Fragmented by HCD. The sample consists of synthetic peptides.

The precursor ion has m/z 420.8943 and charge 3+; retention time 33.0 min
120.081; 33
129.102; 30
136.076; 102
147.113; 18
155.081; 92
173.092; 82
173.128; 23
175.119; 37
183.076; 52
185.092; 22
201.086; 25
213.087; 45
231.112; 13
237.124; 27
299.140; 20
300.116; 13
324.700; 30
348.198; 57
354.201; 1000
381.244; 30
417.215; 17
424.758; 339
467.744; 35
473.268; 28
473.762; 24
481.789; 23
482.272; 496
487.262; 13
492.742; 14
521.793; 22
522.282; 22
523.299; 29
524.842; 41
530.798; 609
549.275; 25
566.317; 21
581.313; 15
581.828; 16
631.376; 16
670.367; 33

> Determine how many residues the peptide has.
11 residues long.

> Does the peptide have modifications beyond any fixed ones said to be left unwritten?
The answer is no.

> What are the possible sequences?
{"EAPDSLFAVRR": "99%"}

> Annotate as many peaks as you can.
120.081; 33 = immonium F
129.102; 30 = ?
136.076; 102 = ?
147.113; 18 = ?
155.081; 92 = ?
173.092; 82 = a2
173.128; 23 = ?
175.119; 37 = y1
183.076; 52 = b2-H2O
185.092; 22 = int. PD-CO
201.086; 25 = b2
213.087; 45 = int. PD
231.112; 13 = ?
237.124; 27 = ?
299.140; 20 = ?
300.116; 13 = ?
324.700; 30 = y5 2+
348.198; 57 = ?
354.201; 1000 = y9 3+
381.244; 30 = y6 2+
417.215; 17 = ?
424.758; 339 = y7 2+
467.744; 35 = ?
473.268; 28 = y8-H2O 2+
473.762; 24 = y8-NH3 2+
481.789; 23 = ?
482.272; 496 = y8 2+
487.262; 13 = ?
492.742; 14 = ?
521.793; 22 = y9-H2O 2+
522.282; 22 = y9-NH3 2+
523.299; 29 = ?
524.842; 41 = ?
530.798; 609 = y9 2+
549.275; 25 = ?
566.317; 21 = y10 2+
581.313; 15 = ?
581.828; 16 = ?
631.376; 16 = ?
670.367; 33 = ?